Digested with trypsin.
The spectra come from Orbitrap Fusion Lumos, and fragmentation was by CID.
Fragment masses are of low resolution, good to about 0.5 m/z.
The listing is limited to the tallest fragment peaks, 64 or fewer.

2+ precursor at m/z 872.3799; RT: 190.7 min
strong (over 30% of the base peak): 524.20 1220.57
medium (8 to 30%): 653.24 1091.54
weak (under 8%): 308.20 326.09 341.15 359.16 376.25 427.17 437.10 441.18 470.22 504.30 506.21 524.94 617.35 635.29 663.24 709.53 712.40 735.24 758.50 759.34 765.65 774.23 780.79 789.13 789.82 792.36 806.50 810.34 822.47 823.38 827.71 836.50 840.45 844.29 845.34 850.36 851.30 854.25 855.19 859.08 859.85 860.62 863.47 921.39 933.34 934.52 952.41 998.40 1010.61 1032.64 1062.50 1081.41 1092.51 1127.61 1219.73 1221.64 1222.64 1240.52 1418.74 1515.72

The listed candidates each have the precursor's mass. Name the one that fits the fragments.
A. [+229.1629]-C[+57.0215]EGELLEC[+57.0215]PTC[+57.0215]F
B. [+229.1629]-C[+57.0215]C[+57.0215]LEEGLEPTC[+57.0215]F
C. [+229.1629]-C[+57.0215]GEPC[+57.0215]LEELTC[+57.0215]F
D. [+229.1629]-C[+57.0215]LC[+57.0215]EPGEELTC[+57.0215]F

Selected: B, [+229.1629]-C[+57.0215]C[+57.0215]LEEGLEPTC[+57.0215]F. Number of matched b and y ions: 5 for A, 13 for B, 3 for C and 8 for D.

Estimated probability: 99%
Fragment ions: 326.09 (y2); 427.17 (y3); 506.21 (y4-H2O); 524.20 (y4); 653.24 (y5); 792.36 (b4); 823.38 (y7); 863.47 (prec-H2O++); 921.39 (b5); 952.41 (y8); 1091.54 (b7); 1092.51 (b7 iso1); 1220.57 (b8); 1221.64 (b8 iso1); 1418.74 (b10)